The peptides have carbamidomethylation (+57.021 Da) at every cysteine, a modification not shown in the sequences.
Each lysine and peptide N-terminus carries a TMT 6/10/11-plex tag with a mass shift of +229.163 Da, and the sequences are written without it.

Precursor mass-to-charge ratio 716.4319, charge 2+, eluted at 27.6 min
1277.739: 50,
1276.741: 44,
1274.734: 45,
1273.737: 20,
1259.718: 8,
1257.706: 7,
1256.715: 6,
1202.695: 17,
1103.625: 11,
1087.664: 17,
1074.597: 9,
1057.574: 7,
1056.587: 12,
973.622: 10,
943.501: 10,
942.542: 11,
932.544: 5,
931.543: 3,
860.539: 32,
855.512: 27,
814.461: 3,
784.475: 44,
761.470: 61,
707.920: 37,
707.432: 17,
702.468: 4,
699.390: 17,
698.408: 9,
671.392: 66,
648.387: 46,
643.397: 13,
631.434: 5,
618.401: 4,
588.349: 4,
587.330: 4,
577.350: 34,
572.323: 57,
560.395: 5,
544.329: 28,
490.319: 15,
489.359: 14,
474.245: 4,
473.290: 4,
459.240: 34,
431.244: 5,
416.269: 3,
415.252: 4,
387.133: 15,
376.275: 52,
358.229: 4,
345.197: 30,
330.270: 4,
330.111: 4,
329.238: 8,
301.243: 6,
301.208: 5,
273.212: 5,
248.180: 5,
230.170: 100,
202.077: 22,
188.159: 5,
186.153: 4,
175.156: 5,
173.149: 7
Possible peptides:
#1 VSGNGGLEIK 85%
Molecular formula: C57[13C]8H112N14[15N]2O19; Calculated mass: 1430.8499 Da; Explained intensity: 25%; Bond coverage: 7 of 9; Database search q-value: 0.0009; Measured neutral mass: 1430.849 Da
Peak identities:
| m/z | ion |
|---|---|
| 230.170 | cleaved tag |
| 376.275 | y1 |
| 707.920 | parent-NH3²⁺ |
| 707.432 | parent-H2O²⁺ |
| 489.359 | y2 |
| 1056.587 | b9 |
| 942.542 | y7-NH3 |
| 1103.625 | y9 |
| 943.501 | b8 |
| 329.238 | b1 |
| 301.243 | a1 |
| 587.330 | b4 |
| 473.290 | b3 |
| 618.401 | y3 |
| 416.269 | b2 |
| 814.461 | b7 |

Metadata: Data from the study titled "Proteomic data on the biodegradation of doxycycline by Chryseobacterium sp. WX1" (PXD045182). Sample species: Chryseobacterium sp. P567. A doxycycline-degrading bacterium, Chryseobacterium sp. WX1, was studied to understand the molecular basis of doxycycline degradation. Cells were grown in triplicate in degradation medium with or without doxycycline (50 mg/L) for 24 h, and proteomes were compared by TMT-labelled quantitative proteomics, with the pooled TMT sample fractionated into 14 runs. Conditions of this sample: strain: WX1; material: cells; time: 24 h; medium: doxycycline degradation medium. Proteins were subjected to digestion with trypsin. Mass spectrometer: Orbitrap Exploris 480. Fragmentation method: HCD.